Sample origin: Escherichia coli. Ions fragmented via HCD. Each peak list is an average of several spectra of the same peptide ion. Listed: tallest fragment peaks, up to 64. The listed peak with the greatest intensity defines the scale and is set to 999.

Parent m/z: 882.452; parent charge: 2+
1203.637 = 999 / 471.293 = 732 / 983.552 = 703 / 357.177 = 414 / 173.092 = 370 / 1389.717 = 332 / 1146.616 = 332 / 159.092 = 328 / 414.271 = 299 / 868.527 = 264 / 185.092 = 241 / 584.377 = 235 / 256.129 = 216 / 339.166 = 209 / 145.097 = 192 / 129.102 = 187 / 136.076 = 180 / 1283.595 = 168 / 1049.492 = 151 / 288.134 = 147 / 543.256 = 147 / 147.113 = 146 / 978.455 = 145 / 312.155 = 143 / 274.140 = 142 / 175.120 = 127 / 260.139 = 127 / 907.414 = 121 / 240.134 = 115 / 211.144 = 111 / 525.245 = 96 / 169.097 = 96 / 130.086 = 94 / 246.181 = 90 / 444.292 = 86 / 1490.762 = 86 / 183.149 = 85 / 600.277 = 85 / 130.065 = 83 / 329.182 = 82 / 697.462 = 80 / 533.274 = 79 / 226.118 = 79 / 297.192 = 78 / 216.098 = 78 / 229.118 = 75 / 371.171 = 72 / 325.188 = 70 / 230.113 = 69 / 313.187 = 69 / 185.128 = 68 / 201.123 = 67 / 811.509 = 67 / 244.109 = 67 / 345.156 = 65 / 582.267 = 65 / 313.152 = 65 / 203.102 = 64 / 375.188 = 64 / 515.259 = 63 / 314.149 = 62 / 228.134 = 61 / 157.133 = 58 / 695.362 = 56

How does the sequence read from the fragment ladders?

The uncharged mass of the precursor at m/z 882.452 (2+) is 1762.889 Da.

y series from the C-terminal end, starting value H2O + H+ (19.018):
y1 147.113: +128.095 = K
y2 246.181: +99.068 = V
y4 414.271: +168.090 = a gap that may be A + P (this step gives no order)
y5 471.293: +57.022 = G
y6 584.377: +113.084 = L/I
y7 697.462: +113.085 = L/I
y8 811.509: +114.047 = N
y9 868.527: +57.018 = G
y10 983.552: +115.025 = a mass that would fit D
y11 1146.616: +163.064 = Y
y12 1203.637: +57.021 = G
y13 1389.717: +186.080 = W
y14 1490.762: +101.045 = T
The whole peptide (MH+) lies 273.13 above the last y ion, matching a gap of unknown composition

b ladder from the N-terminus, baseline proton = 1.007:
b2 173.092: +172.085 = a gap that may be A + T (this step gives no order)
b3 274.140: +101.048 = T
b4 375.188: +101.048 = T

So far the sequence reads <gap 172.085>TTWGY<gap 115.025>GNLLG<gap 168.090>VK, with masses in place of the unread parts. Each L may be isoleucine.

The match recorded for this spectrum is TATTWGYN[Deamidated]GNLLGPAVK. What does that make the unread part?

The gap of 172.085 is TA, calculated 172.085.
The gap of 115.025 is N[Deamidated], calculated 115.027.
The gap of 168.090 is PA, calculated 168.090.
Total: 1762.889 Da calculated, 1762.889 Da from the precursor.

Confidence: confident
Peak annotations:
| m/z | ion |
|---|---|
| 129.102 | y1-H2O |
| 130.086 | y1-NH3 |
| 136.076 | imm. Y |
| 145.097 | a2 |
| 147.113 | y1 |
| 159.092 | imm. W |
| 169.097 | PA internal |
| 173.092 | b2 |
| 185.092 | TT-H2O internal |
| 203.102 | TT internal |
| 226.118 | GPA internal |
| 228.134 | NL internal |
| 244.109 | WG internal |
| 246.181 | y2 |
| 256.129 | b3-H2O |
| 260.139 | TW-CO internal |
| 274.140 | b3 |
| 288.134 | TW internal |
| 325.188 | GPAV internal |
| 345.156 | TWG internal |
| 357.177 | b4-H2O |
| 375.188 | b4 |
| 414.271 | y4 |
| 471.293 | y5 |
| 543.256 | b5-H2O |
| 584.377 | y6 |
| 600.277 | b6-H2O |
| 695.362 | y13++ |
| 697.462 | y7 |
| 811.509 | y8 |
| 868.527 | y9 |
| 983.552 | y10 |
| 1146.616 | y11 |
| 1203.637 | y12 |
| 1389.717 | y13 |
| 1490.762 | y14 |